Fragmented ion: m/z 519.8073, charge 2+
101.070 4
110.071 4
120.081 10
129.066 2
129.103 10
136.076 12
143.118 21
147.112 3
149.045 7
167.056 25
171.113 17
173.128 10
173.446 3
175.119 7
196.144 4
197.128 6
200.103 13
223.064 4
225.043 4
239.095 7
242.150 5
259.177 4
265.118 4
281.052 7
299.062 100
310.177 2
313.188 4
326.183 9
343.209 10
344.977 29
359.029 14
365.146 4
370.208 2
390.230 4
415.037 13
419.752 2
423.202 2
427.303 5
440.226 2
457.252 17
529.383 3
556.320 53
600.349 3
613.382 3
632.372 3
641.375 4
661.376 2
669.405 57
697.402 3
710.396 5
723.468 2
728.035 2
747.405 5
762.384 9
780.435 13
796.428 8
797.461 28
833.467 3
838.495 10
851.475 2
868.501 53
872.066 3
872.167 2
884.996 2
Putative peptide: AVAQIVNPAR
Match confidence: very high, 99%
Modifications: none
Formula: C45H79N15O13
Calculated monoisotopic mass: 1037.5982 Da
Error: +1.8 ppm
Matched intensity: 46%
Bonds covered: 7 of 9
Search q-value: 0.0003
Taxon: Homo sapiens
Neutral mass: 1037.600 Da
Interpreted peaks: 175.119 y1; 343.209 y3; 457.252 y4; 556.320 y5; 669.405 y6; 797.461 y7; 868.501 y8; 171.113 b2; 242.150 b3; 370.208 b4; 326.183 y3-NH3; 440.226 y4-NH3; 780.435 y7-NH3; 851.475 y8-NH3; 143.118 a2; 200.103 int AQ; 313.188 int AQI; 101.070 Q immonium

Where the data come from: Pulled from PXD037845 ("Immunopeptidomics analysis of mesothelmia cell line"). The sample derives from Homo sapiens. The peptides were measured without protease digestion. Which instrument? Orbitrap Fusion.